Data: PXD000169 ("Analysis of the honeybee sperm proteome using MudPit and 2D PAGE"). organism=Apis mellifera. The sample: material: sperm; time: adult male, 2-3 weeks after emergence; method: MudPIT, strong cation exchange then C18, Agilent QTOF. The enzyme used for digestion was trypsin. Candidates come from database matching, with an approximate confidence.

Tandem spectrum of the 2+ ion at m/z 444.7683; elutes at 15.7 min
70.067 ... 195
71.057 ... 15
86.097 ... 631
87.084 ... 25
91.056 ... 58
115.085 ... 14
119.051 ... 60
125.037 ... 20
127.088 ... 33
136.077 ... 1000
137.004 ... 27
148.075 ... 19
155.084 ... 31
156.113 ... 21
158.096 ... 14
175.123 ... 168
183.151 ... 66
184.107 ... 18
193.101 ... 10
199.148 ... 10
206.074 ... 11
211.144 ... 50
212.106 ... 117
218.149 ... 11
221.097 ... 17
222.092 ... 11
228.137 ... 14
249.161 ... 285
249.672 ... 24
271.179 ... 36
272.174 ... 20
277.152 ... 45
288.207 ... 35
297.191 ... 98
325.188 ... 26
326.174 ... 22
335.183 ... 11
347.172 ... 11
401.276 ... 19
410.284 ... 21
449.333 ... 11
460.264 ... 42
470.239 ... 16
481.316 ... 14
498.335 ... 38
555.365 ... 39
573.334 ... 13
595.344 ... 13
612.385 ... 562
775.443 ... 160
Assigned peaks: imm. P at 70.067, imm. L/I at 86.097, internal-GP-CO at 127.088, imm. Y at 136.077, internal-GP at 155.084, y1-NH3 at 158.096, y1 at 175.123, internal-PL-CO at 183.151, internal-PL at 211.144, internal-GGP at 212.106, a2 at 249.161, y4^2 at 249.672, y2-NH3 at 271.179, b2 at 277.152, y2 at 288.207, internal-GGPL at 325.188, y3 at 401.276, b5-H2O at 470.239, y4-NH3 at 481.316, y4 at 498.335, y5 at 555.365, y6-NH3 at 595.344, y6 at 612.385, y7 at 775.443
Top candidate: LYGGPLLR
Probability correct: 99%
Molecular formula: C42H69N11O10 | Theoretical neutral mass: 887.5229 Da | Backbone bonds with an ion: 7 of 7 | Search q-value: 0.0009 | Measured neutral mass: 887.522 Da